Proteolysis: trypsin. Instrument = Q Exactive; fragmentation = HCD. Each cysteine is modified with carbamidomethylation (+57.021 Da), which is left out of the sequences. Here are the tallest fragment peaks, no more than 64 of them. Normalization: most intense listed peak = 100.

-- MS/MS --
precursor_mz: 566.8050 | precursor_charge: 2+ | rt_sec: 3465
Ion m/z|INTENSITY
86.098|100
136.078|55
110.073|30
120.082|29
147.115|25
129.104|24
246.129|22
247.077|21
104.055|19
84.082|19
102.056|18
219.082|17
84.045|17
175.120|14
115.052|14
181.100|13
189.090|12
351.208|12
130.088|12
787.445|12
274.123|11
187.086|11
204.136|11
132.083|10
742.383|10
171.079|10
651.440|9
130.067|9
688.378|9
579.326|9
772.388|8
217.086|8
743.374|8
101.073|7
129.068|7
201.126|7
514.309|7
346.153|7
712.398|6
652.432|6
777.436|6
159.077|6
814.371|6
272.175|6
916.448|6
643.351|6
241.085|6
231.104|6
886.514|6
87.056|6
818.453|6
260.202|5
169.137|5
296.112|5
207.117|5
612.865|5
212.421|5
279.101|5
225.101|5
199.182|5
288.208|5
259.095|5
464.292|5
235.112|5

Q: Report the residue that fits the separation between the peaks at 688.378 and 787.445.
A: Between the peaks lies a gap of 99.067, matching valine (V), for which the residue mass is 99.068.

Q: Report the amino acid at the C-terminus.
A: Lysine, symbol K.

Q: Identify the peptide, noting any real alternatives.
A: DMVVSHLFGK (confidence 99%)

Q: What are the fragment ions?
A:
* 86.098 = immonium L/I
* 110.073 = immonium H
* 120.082 = immonium F
* 147.115 = y1
* 129.104 = y1-H2O
* 247.077 = b2
* 104.055 = immonium M
* 84.082 = immonium K-NH3
* 219.082 = a2
* 351.208 = y3
* 130.088 = y1-NH3
* 787.445 = y7
* 204.136 = y2
* 688.378 = y6
* 346.153 = b3
* 886.514 = y8
* 464.292 = y4

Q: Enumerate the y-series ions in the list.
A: y1, y2, y3, y4, y6, y7 and y8.

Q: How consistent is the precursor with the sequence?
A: m/z (calc) = 566.7946; error = +18.3 ppm.

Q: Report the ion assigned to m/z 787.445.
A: The ion y7 accounts for m/z 787.445: the last 7 residues (VSHLFGK), charge 1+.